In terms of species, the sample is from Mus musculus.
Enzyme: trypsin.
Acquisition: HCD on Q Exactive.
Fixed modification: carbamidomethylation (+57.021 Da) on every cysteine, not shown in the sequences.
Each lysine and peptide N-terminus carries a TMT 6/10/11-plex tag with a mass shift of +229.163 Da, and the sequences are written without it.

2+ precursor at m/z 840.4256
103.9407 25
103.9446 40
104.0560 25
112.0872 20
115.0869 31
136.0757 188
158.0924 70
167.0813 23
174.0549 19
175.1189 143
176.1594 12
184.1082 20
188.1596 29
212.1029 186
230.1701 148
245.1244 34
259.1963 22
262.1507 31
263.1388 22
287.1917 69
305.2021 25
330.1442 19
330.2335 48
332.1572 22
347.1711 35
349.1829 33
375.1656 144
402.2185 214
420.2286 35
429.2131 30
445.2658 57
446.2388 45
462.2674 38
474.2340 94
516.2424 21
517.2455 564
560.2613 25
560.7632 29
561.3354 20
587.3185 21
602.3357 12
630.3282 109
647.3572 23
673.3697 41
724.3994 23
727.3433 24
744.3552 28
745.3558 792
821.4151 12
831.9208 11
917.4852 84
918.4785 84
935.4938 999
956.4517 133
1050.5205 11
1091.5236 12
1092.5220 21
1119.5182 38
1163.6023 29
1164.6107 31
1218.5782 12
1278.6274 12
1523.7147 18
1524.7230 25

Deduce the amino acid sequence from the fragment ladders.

A precursor at m/z 840.4256 with charge 2+ means a neutral mass of 1678.837 Da.

The y-ion series, read from the C-terminus, with a start of 19.018 (water plus a proton):
y1 175.1189: +156.1011 = R
y2 262.1507: +87.0318 = S
y3 349.1829: +87.0322 = S
y4 462.2674: +113.0845 = L/I
y5 561.3354: +99.0680 = V
y6 724.3994: +163.0640 = Y
y8 935.4938: +211.0944 = a gap that fits N + P (order open)
y9 1050.5205: +115.0267 = D
y10 1163.6023: +113.0818 = L/I
y11 1278.6274: +115.0251 = D
Remainder from the last y ion to MH+: 401.22 = a gap that fits D + G, after taking off the terminal +229.16 (order open)

b series, read from the N-terminus, starting from a proton (1.007):
b1 287.1917: +286.1844 = G with the terminal +229.16
b2 402.2185: +115.0268 = D
b3 517.2455: +115.0270 = D
b4 630.3282: +113.0827 = L/I
b5 745.3558: +115.0276 = D
b7 956.4517: +211.0959 = a gap that fits N + P (order open)
b8 1119.5182: +163.0665 = Y
b9 1218.5782: +99.0600 = V

Reading, N- to C-terminus: GDDLD{211.0959}YVLSSR (unresolved stretches are given as masses). L stands for leucine or isoleucine, which have the same mass.

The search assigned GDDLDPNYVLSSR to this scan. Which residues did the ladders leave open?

PN accounts for the 211.0959 gap (calc. 211.096).
Whole peptide: calculated 1678.837 Da, measured 1678.837.

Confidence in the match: very high, 99%
Interpreted peaks: y1 at 175.12, y2 at 262.15, y3 at 349.18, y4 at 462.27, y5 at 561.34, y6 at 724.40, y8 at 935.49, y9 at 1050.52, y10 at 1163.60, y11 at 1278.63, b1 at 287.19, b2 at 402.22, b3 at 517.25, b4 at 630.33, b5 at 745.36, b7 at 956.45, b8 at 1119.52, b9 at 1218.58, y1-17 at 158.09, y2-17 at 245.12, y3-17 at 332.16, y7-17 at 821.42, y8-18 at 917.49, b5-18 at 727.34, a1 at 259.20, a4 at 602.34, a8 at 1091.52, PN-28 internal at 184.11, PN internal at 212.10, YV internal at 263.14, PNY internal at 375.17, PNYV internal at 474.23, PNYVL internal at 587.32, immonium R-17 at 112.09, immonium Y at 136.08, tag ion at 230.17, y10 M+1 at 1164.61